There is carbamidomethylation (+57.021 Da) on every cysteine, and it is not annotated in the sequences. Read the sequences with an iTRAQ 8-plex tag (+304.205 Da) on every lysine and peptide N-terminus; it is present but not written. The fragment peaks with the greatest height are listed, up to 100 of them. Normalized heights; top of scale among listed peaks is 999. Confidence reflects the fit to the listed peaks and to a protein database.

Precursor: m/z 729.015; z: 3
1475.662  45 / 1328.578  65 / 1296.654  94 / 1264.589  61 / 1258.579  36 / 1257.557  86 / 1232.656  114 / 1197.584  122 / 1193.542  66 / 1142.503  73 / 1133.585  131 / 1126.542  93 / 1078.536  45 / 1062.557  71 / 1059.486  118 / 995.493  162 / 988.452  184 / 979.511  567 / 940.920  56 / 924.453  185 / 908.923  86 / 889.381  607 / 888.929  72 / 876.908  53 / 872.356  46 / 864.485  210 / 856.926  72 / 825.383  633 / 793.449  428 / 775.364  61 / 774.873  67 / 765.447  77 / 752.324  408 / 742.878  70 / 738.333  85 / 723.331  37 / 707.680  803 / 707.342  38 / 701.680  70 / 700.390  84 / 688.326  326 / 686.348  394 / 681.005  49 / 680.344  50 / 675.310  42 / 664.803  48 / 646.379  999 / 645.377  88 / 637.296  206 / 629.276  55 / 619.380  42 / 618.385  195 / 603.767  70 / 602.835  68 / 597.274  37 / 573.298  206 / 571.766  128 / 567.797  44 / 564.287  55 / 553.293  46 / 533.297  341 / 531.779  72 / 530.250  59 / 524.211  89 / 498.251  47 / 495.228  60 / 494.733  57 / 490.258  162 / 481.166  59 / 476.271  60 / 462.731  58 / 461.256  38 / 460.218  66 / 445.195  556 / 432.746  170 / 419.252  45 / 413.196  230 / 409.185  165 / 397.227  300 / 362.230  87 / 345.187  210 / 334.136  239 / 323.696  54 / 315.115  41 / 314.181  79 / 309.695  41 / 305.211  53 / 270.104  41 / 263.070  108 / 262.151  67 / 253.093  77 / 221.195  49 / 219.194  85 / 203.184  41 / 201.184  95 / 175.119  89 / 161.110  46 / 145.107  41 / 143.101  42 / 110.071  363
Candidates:
  GGGGIFADM(ox)AVHDLDM(ox)SR (prob. 99%)
Chemical formula: C84[13C]7H145N26[15N]O31S2; Cleavages seen: 17 of 17; Protein's organism: Phaeodactylum tricornutum; Observed mass: 2184.023 Da
Fragment assignments: 110.07 is Imm-H, 175.12 is y1, 253.09 is internal HD, 262.15 is y2, 263.07 is internal DM(ox), 305.21 is intact tag, 334.14 is internal FAD, 345.19 is y3-64, 362.23 is b1, 409.19 is y3, 413.20 is y7-64^2, 419.25 is b2, 445.20 is y7^2, 462.73 is y8-64^2, 476.27 is b3, 494.73 is y8^2, 498.25 is y9-64^2, 524.21 is y4, 530.25 is y9^2, 533.30 is b4, 571.77 is y10-64^2, 573.30 is y5-64, 603.77 is y10^2, 618.39 is a5, 637.30 is y5, 646.38 is b5, 688.33 is y6-64, 707.68 is precursor-64^3, 723.33 is precursor-17^3, 752.32 is y6, 774.87 is b13^2, 793.45 is b6, 825.38 is y7-64, 864.49 is b7, 872.36 is y7-17, 888.93 is b15^2, 889.38 is y7, 924.45 is y8-64, 979.51 is b8, 988.45 is y8, 995.49 is y9-64, 1059.49 is y9, 1126.54 is b9, 1133.59 is b10-64, 1197.58 is b10, 1232.66 is b11-64, 1257.56 is y11-64, 1296.65 is b11, 1328.58 is y12-64, 1475.66 is y13-64

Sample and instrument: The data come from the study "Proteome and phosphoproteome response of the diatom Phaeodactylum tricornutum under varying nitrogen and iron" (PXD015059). Species sampled: Phaeodactylum tricornutum. Sample details: material: cells. Proteolytic enzyme: trypsin. Spectra were acquired on LTQ Orbitrap Velos.